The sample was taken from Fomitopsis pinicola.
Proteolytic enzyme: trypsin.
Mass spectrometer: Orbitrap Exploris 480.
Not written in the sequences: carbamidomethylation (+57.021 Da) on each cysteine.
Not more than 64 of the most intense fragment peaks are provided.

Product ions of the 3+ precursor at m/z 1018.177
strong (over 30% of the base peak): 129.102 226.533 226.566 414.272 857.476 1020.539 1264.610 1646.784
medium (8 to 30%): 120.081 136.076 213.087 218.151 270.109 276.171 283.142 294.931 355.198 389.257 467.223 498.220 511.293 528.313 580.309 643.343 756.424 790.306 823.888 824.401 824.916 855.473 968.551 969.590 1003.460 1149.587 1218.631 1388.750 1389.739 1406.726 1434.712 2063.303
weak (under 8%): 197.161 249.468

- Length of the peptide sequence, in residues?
  Number of residues: 28.

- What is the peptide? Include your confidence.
  * FKLPSPNAISYSTPDGLDEYTLDNPVAK | near certain

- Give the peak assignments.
  m/z 120.08: imm. F
m/z 129.10: y1-H2O
m/z 136.08: imm. Y
m/z 213.09: int(PD)
m/z 218.15: y2
m/z 270.11: int(PDG)
m/z 276.17: b2
m/z 283.14: int(PNA)
m/z 389.26: b3
m/z 414.27: y4
m/z 467.22: int(PSPNA)
m/z 498.22: int(PDGLD)
m/z 511.29: y5-NH3
m/z 528.31: y5
m/z 580.31: int(PSPNAI)
m/z 643.34: y6
m/z 756.42: y7
m/z 823.89: y15++
m/z 855.47: b8
m/z 857.48: y8
m/z 968.55: b9
m/z 1020.54: y9
m/z 1149.59: y10
m/z 1264.61: y11
m/z 1406.73: b13
m/z 1434.71: y13
m/z 1646.78: y15

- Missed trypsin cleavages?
  Missed cleavage count: 1; located after K2.

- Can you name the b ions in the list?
  b2, b3, b8, b9 and b13.